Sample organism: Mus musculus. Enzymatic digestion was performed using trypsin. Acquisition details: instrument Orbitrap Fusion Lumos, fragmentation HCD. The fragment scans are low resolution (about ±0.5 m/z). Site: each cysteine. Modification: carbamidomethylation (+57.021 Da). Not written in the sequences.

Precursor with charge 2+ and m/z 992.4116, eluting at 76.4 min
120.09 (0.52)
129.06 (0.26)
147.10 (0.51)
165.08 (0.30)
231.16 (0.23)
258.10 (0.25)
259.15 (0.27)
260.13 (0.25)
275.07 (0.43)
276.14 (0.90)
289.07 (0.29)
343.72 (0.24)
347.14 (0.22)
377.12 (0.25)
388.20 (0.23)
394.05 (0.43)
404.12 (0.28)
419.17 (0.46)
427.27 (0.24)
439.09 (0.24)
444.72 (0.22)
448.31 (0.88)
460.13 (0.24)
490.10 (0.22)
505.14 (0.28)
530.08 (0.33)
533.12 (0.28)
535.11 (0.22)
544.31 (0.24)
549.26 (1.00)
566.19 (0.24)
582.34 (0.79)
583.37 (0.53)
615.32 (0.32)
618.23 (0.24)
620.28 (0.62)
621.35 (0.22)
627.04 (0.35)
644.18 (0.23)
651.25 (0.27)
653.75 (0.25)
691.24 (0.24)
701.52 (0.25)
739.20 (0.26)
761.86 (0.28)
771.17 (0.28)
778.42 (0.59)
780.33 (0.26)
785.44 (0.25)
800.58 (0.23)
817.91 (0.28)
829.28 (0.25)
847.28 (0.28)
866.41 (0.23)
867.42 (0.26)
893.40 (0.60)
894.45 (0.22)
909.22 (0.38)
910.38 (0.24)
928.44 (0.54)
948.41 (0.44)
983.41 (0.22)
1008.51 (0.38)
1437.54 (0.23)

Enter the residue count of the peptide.
The peptide is 19 residues long.

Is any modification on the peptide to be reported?
No reportable modification.

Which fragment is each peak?
y1	147.10
y4	448.31
y5	549.26
y6	620.28
y8	778.42
y9	893.40
y10	1008.51
y14	1437.54
b3	259.15
b4	419.17
b8	847.28
y1-H2O	129.06
b5-NH3	530.08
b7-NH3	644.18
b8-H2O	829.28
a3	231.16
y7 or y13(2+)	691.24
prec-H2O(2+)	983.41
y6 iso1	621.35
y9 iso1	894.45

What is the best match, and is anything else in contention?
  GSNCQGGWEDDSAATGMIK (99%)

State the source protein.
Trinucleotide repeat-containing gene 6A protein (Tnrc6a, Q3UHK8), residues 782 to 800.

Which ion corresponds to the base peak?
m/z 549.26, ion y5, the last 5 residues (TGMIK), charge 1+.